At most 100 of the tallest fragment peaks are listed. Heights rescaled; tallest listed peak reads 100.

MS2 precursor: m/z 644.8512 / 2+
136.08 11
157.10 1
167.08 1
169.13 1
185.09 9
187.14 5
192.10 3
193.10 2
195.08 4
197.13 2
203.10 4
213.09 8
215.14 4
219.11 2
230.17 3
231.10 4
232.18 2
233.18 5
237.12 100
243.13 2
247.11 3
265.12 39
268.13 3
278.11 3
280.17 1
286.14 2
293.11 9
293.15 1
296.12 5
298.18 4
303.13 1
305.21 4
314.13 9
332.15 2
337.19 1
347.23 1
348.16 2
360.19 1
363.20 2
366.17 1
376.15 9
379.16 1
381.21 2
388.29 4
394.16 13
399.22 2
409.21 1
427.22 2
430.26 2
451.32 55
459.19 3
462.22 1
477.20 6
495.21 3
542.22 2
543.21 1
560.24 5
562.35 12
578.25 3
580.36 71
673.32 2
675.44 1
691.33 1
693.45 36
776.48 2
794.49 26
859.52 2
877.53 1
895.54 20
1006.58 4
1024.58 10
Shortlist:
1. TYETTLEK(+304.21) (0.99)
Mods: a TMTpro tag on K8 | Backbone bonds with an ion: 6 of 7 | From protein: Albumin (ALB, P02768)
Annotated peaks: 136.08 (Y immonium) | 185.09 (int TT-H2O) | 187.14 (int TL-CO) | 197.13 (int TL-H2O) | 203.10 (int TT) | 213.09 (int ET-H2O) | 215.14 (int TL) | 231.10 (int ET) | 237.12 (a2) | 243.13 (int LE) | 247.11 (b2-H2O) | 265.12 (b2) | 293.11 (int YE) | 305.21 (tag ion) | 314.13 (int ETT-H2O) | 332.15 (int ETT) | 366.17 (a3) | 376.15 (b3-H2O) | 394.16 (b3) | 451.32 (y1) | 477.20 (b4-H2O) | 495.21 (b4) | 562.35 (y2-H2O) | 578.25 (b5-H2O) | 580.36 (y2) | 675.44 (y3-H2O) | 691.33 (b6-H2O) | 693.45 (y3) | 776.48 (y4-H2O) | 794.49 (y4) | 877.53 (y5-H2O) | 895.54 (y5) | 1006.58 (y6-H2O) | 1024.58 (y6)

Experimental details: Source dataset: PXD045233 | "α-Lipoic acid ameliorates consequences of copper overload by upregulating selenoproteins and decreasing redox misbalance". The specimen is from Mus musculus. The study tests whether alpha-lipoic acid (LA) mitigates copper overload in mouse 3T3-L1 preadipocytes lacking the copper transporter Atp7a, comparing it with the copper chelator bathocuproinedisulfonate (BCS). Wild type and Atp7a knockout cells were treated with or without LA or BCS for 10 days, and their proteomes were compared by TMT-labelled and DIA proteomics. Sample details: strain: 3T3-L1; material: preadipocytes; method: TMTpro labelling, no fractionation. Digestion: trypsin. For these spectra the fragmentation method was HCD.